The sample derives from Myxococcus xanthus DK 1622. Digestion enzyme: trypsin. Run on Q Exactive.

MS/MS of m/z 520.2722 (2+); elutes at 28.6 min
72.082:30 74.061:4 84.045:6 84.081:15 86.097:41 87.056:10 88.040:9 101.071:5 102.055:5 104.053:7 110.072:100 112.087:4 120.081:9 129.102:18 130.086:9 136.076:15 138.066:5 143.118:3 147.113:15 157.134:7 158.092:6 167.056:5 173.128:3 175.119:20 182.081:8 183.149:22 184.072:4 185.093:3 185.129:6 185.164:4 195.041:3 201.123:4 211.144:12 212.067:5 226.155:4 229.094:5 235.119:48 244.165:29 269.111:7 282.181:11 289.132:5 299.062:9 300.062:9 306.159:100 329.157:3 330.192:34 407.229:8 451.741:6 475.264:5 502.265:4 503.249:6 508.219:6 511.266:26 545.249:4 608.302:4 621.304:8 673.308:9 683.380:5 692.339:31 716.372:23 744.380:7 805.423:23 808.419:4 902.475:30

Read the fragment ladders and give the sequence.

The precursor ion (m/z 520.2722, charge 2+) has a neutral mass of 1038.530 Da.

The y ladder begins at 19.018 (water plus a proton) and is read from the C-terminus:
y1 175.119: +156.101 = R
y2 306.159: +131.040 = M
y4 508.219: +202.060 = a gap that may be A + M, or D + S (this step gives no order)
y5 621.304: +113.085 = L/I
y6 692.339: +71.035 = A
y7 805.423: +113.084 = L/I
y8 902.475: +97.052 = P
The last y ion falls 137.06 short of MH+, which corresponds to H

Putting the steps together: HPLAL<gap 202.060>MR. This is not a full sequence. Mass does not tell L from I, so L stands for either.

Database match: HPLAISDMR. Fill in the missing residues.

202.060: SD, 202.059 by calculation
Calculated mass 1038.528 Da; observed 1038.530 Da.

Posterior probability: 99%
Peak assignments: 86.097: imm L/I, 88.040: imm D, 104.053: imm M, 110.072: imm H, 112.087: imm R-17, 157.134: int. LA-28, 158.092: y(1)-17, 173.128: int. IS-28, 175.119: y(1), 183.149: int. PL-28, 185.129: int. LA, 201.123: int. IS, 211.144: int. PL, 235.119: b(2), 282.181: int. PLA, 289.132: y(2)-17, 306.159: y(2), 330.192: b(3)-18, 451.741: y(8)(2+), 508.219: y(4), 511.266: precursor-18(2+), 621.304: y(5), 692.339: y(6), 716.372: b(7)-18, 805.423: y(7), 902.475: y(8)